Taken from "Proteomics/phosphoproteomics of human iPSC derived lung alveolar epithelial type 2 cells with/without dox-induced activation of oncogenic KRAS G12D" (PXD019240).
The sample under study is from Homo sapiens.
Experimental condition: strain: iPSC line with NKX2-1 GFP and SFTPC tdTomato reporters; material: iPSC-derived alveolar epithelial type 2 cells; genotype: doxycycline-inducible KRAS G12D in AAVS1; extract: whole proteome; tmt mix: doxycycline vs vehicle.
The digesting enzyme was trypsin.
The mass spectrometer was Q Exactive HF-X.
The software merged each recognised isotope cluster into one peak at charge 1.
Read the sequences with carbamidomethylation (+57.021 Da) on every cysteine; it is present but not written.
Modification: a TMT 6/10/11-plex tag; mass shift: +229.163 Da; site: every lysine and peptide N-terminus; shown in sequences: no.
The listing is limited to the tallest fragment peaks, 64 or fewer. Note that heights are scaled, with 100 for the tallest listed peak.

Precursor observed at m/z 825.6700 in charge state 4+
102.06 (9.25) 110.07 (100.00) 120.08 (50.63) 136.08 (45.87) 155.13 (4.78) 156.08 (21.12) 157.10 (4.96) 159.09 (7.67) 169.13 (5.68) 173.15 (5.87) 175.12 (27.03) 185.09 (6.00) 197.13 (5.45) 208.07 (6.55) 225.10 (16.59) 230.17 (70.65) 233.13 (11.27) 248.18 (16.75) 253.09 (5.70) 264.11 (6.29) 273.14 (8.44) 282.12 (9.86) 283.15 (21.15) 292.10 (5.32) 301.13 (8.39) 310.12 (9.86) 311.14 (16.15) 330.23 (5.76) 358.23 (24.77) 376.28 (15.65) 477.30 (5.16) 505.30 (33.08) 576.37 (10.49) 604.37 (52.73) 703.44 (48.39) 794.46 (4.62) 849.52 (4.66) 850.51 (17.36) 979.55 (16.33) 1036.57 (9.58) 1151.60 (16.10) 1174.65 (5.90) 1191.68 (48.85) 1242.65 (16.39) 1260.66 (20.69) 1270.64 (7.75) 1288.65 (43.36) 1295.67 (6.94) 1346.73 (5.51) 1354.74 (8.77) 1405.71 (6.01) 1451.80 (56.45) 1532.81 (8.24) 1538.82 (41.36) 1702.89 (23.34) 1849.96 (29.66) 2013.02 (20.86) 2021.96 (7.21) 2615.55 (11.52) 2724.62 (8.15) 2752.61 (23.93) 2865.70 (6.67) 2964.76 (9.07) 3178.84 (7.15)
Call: QFVVFEGN(deam)HYFYSPYPTKTQTMR
Conf.: 98%
Precursor error: -0.5 ppm
Share of listed intensity explained: 73%
Cleavages seen: 14 of 22
Protein: Dolichyl-diphosphooligosaccharide--protein glycosyltransferase subunit 1 (RPN1, P04843)
Location: 152-174
Taxon: Homo sapiens
Neutral mass: 3298.651 Da
Stretches of unproven order: Y10-Y12, P16-M22
Assignments:
102.06 (9.25) [immonium E] 110.07 (100.00) [immonium H] 120.08 (50.63) [immonium F] 136.08 (45.87) [immonium Y] 155.13 (4.78) [none] 156.08 (21.12) [none] 157.10 (4.96) [internal SP-CO] 159.09 (7.67) [none] 169.13 (5.68) [none] 173.15 (5.87) [none] 175.12 (27.03) [y1] 185.09 (6.00) [internal SP] 197.13 (5.45) [none] 208.07 (6.55) [none] 225.10 (16.59) [internal N(deam)H-CO] 230.17 (70.65) [whole tag] 233.13 (11.27) [none] 248.18 (16.75) [none] 253.09 (5.70) [internal N(deam)H] 264.11 (6.29) [none] 273.14 (8.44) [internal HY-CO] 282.12 (9.86) [none] 283.15 (21.15) [internal YF-CO] 292.10 (5.32) [none] 301.13 (8.39) [internal HY] 310.12 (9.86) [internal GN(deam)H] 311.14 (16.15) [internal YF] 330.23 (5.76) [a1] 358.23 (24.77) [b1] 376.28 (15.65) [none] 477.30 (5.16) [a2] 505.30 (33.08) [b2] 576.37 (10.49) [a3] 604.37 (52.73) [b3] 703.44 (48.39) [b4] 794.46 (4.62) [none] 849.52 (4.66) [none] 850.51 (17.36) [b5] 979.55 (16.33) [b6] 1036.57 (9.58) [b7] 1151.60 (16.10) [b8] 1174.65 (5.90) [y8-NH3] 1191.68 (48.85) [y8] 1242.65 (16.39) [none] 1260.66 (20.69) [a9] 1270.64 (7.75) [b9-H2O] 1288.65 (43.36) [b9] 1295.67 (6.94) [none] 1346.73 (5.51) [none] 1354.74 (8.77) [y9] 1405.71 (6.01) [none] 1451.80 (56.45) [y10] 1532.81 (8.24) [none] 1538.82 (41.36) [y11] 1702.89 (23.34) [none] 1849.96 (29.66) [none] 2013.02 (20.86) [none] 2021.96 (7.21) [none] 2615.55 (11.52) [none] 2724.62 (8.15) [none] 2752.61 (23.93) [none] 2865.70 (6.67) [none] 2964.76 (9.07) [none] 3178.84 (7.15) [none]